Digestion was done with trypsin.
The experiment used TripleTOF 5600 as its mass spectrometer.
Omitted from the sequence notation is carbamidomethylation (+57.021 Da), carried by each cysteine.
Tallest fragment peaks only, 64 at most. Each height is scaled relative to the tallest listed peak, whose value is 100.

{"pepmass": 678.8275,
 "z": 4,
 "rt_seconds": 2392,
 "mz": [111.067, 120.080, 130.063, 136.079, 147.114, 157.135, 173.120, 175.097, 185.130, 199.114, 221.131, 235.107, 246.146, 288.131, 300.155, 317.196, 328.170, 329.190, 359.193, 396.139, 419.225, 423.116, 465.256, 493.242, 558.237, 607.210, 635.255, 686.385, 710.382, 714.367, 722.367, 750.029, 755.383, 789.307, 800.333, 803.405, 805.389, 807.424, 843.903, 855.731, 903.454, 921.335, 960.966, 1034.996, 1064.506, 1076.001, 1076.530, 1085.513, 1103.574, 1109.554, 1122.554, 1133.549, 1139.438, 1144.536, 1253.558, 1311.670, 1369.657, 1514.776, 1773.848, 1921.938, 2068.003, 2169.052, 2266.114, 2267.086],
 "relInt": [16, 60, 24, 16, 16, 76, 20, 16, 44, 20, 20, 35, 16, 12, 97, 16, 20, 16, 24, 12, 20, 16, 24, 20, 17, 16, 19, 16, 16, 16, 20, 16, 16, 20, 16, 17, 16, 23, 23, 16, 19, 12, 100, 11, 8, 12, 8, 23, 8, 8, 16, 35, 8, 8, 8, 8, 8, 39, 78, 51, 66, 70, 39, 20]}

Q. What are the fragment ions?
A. [(317.196, "y3"), (807.424, "y7"), (1514.776, "y13"), (843.903, "y15^2"), (1773.848, "y16"), (960.966, "y17^2"), (2068.003, "y18"), (2169.052, "y19"), (2266.114, "y20"), (1133.549, "y20^2"), (185.130, "b2"), (300.155, "b3"), (2267.086, "b20"), (1076.001, "y19-H2O^2"), (1076.530, "y19-NH3^2"), (157.135, "a2"), (235.107, "internal FS"), (493.242, "internal FPTF"), (120.080, "imm F")]

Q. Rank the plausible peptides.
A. LADFPTFFSGDGHEIRDLTFEAAR, fairly high

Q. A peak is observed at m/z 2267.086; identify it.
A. Peak m/z 2267.086 -> b20: the first 20 residues (LADFPTFFSGDGHEIRDLTF), charge 1+.